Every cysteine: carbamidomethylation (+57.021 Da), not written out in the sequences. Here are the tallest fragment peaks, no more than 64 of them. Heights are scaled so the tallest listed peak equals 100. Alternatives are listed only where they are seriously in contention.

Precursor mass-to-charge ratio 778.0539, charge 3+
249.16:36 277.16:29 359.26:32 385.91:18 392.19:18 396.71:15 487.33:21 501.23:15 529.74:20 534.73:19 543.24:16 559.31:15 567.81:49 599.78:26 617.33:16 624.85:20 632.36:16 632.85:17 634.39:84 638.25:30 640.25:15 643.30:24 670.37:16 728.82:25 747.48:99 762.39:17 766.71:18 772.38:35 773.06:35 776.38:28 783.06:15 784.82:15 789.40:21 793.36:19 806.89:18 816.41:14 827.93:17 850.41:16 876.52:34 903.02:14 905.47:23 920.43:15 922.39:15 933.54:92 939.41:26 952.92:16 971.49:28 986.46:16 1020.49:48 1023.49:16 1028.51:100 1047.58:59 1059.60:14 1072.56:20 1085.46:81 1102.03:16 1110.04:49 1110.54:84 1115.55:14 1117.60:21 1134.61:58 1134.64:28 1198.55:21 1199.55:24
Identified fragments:
| m/z | ion |
|---|---|
| 359.26 | y3 |
| 487.33 | y4 |
| 634.39 | y5 |
| 747.48 | y6 |
| 876.52 | y7 |
| 933.54 | y8 |
| 1047.58 | y9 |
| 1134.61 | y10 |
| 567.81 | y10++ |
| 905.47 | y16++ |
| 1028.51 | y18++ |
| 1110.04 | y19++ |
| 277.16 | b2 |
| 392.19 | b3 |
| 638.25 | b5 |
| 1085.46 | b9 |
| 543.24 | b9++ |
| 1198.55 | b10 |
| 599.78 | b10++ |
| 643.30 | b11++ |
| 728.82 | b13++ |
| 1117.60 | y10-NH3 |
| 559.31 | y10-NH3++ |
| 534.73 | b9-NH3++ |
| 784.82 | b14-NH3++ |
| 249.16 | a2 |
| 772.38 | precursor-NH3+++ |
| 1110.54 | y19++ M+1 |
| 1199.55 | b10 M+1 |
Rank 1: IYDMDKDGFISNGELFQVLK 99%
Formula: C106H162N24O33S; Calculated mass: 2331.1457 Da; Explained intensity: 64%; Backbone bonds with an ion: 14 of 19; Measured neutral mass: 2331.140 Da; Order not fixed by the main ion series: K6-F9, V18-K20

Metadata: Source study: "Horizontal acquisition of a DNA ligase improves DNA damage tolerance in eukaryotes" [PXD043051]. The analysed material came from Adineta vaga. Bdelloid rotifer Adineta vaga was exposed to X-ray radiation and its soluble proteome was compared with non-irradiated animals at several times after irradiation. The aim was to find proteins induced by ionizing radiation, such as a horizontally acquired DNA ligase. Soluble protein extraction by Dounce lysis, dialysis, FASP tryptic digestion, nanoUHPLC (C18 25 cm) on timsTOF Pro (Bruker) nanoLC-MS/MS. Sample conditions: material: whole animal soluble protein extract. enzyme=trypsin. Mass spectrometer used: timsTOF Pro.